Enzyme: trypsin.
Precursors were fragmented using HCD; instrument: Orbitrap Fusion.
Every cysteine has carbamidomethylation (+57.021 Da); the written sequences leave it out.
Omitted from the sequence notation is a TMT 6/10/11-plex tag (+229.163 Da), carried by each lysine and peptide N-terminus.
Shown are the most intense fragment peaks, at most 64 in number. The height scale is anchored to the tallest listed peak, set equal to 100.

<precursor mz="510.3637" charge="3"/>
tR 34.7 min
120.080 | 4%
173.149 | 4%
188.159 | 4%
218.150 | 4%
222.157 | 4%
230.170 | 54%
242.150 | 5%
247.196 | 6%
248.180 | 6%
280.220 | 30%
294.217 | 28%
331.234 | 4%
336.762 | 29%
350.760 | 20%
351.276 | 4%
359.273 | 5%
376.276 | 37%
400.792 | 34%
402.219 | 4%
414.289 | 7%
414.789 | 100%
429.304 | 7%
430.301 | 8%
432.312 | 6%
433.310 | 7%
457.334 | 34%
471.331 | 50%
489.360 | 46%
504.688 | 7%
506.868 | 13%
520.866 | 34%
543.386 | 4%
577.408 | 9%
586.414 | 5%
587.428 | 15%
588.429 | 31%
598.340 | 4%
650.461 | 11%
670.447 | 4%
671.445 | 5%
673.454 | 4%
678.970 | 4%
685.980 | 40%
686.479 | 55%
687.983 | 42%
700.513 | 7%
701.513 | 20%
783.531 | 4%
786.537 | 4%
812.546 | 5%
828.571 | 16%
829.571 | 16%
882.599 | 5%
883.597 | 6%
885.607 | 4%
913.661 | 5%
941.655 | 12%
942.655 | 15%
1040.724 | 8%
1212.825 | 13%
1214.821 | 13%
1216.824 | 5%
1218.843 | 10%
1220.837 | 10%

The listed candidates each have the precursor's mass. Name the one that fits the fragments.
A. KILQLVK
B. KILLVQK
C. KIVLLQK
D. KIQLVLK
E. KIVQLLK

Pick D, KIQLVLK.

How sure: 99%
Annotated peaks: 230.170 is whole tag, 242.150 is internal-IQ, 294.217 is b1 2+, 350.760 is b2 2+, 376.276 is y1, 414.789 is b3 2+, 471.331 is b4 2+, 489.360 is y2, 504.688 is p-NH3 3+, 520.866 is b5 2+, 577.408 is b6 2+, 587.428 is b1, 588.429 is y3, 700.513 is b2, 701.513 is y4, 812.546 is y5-NH3, 828.571 is b3, 829.571 is y5, 913.661 is a4, 941.655 is b4, 942.655 is y6, 1040.724 is b5